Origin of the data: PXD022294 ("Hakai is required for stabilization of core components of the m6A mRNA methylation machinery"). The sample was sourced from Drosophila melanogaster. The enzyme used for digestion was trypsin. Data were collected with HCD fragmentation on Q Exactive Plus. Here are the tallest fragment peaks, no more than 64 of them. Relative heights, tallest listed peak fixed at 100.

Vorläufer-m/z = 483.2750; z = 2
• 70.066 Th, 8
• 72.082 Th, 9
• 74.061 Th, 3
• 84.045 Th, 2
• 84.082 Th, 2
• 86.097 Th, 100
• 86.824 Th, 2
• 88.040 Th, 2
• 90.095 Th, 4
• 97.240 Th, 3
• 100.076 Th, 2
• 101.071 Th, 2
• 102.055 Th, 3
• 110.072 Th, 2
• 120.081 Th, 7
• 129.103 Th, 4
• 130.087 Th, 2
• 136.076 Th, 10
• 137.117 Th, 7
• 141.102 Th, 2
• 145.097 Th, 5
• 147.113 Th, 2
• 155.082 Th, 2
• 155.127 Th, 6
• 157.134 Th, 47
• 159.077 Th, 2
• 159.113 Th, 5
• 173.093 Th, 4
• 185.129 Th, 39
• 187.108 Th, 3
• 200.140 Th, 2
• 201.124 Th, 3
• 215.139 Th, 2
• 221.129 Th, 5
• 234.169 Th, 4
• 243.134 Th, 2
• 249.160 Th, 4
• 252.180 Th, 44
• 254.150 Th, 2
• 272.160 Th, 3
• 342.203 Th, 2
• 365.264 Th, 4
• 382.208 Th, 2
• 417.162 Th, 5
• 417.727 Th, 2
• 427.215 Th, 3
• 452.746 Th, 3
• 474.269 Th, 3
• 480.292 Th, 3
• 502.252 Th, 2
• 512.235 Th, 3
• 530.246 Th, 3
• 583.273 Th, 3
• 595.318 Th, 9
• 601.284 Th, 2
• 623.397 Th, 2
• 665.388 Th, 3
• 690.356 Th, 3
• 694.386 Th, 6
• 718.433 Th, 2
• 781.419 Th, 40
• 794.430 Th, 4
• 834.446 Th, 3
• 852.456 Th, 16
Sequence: LASVDDIPK[Label:13C(6)15N(2)]
Match probability: 99%
Alternative assignments: -
Mods: a heavy SILAC label on K9; Monoisotopic mass: 964.5321 Da; Mass error: +3.5 ppm; Matched intensity: 78%; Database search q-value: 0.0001; Taxon: Drosophila melanogaster; Order not shown by the fragments: none
What each peak is: 70.066 (imm(P)), 72.082 (imm(V)), 86.097 (imm(L/I)), 88.040 (imm(D)), 137.117 (y1-H2O), 155.127 (y1), 157.134 (a2), 159.077 (int(AS)), 159.113 (int(SV-CO)), 185.129 (b2), 187.108 (int(SV)), 234.169 (y2-H2O), 252.180 (y2), 254.150 (b3-H2O), 272.160 (b3), 365.264 (y3), 382.208 (y7-H2O++), 417.162 (int(SVDD)), 417.727 (y8-H2O++), 474.269 (prec-H2O++), 480.292 (y4), 583.273 (b6-H2O), 595.318 (y5), 601.284 (b6), 694.386 (y6), 781.419 (y7), 834.446 (y8-H2O), 852.456 (y8)